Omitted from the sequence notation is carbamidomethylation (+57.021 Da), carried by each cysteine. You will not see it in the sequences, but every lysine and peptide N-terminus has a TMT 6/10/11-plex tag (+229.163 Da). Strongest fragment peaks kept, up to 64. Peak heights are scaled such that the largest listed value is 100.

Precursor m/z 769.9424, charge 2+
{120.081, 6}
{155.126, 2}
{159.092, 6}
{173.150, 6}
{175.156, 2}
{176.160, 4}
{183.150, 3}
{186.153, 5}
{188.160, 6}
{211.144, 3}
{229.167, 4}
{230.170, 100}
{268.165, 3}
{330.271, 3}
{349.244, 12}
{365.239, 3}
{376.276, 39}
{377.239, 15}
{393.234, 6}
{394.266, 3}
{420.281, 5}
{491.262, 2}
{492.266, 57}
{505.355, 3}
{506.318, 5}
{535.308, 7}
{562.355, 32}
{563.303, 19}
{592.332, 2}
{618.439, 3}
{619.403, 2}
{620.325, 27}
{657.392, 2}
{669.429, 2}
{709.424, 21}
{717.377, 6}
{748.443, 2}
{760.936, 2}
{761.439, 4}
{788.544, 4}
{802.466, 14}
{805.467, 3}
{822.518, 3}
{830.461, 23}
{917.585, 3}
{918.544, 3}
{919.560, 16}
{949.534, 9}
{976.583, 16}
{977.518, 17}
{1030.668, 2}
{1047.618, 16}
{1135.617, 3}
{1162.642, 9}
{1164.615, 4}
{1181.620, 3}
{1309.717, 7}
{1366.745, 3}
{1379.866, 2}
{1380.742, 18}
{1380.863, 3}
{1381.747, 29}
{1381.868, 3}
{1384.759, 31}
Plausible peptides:
- FDAGPLFWK (0.99)
PTMs: only the fixed ones | Theoretical neutral mass: 1537.8699 Da | Precursor error: +0.2 ppm | Intensity explained: 67% | Cleavages seen: 8 of 8 | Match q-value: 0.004 | Precursor neutral mass: 1537.870 Da | Residues the ladder does not order: none
Peaks accounted for: [(376.276, "y1 +K"), (562.355, "y2 +W"), (709.424, "y3 +F"), (919.560, "y5 +PL"), (976.583, "y6 +G"), (1047.618, "y7 +A"), (1162.642, "y8 +D"), (377.239, "b1 +F"), (492.266, "b2 +D"), (563.303, "b3 +A"), (620.325, "b4 +G"), (717.377, "b5 +P"), (830.461, "b6 +L"), (349.244, "a1"), (535.308, "a3"), (592.332, "a4"), (802.466, "a6"), (760.936, "parent-H2O^2"), (183.150, "int. PL-CO"), (211.144, "int. PL"), (268.165, "int. GPL"), (120.081, "imm F"), (159.092, "imm W"), (230.170, "cleaved tag"), (761.439, "parent-H2O^2 13C")]

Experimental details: The biological source of the sample is Synechococcus elongatus PCC 7942 = FACHB-805. Digestion: trypsin. Setup: Orbitrap Fusion Lumos, HCD.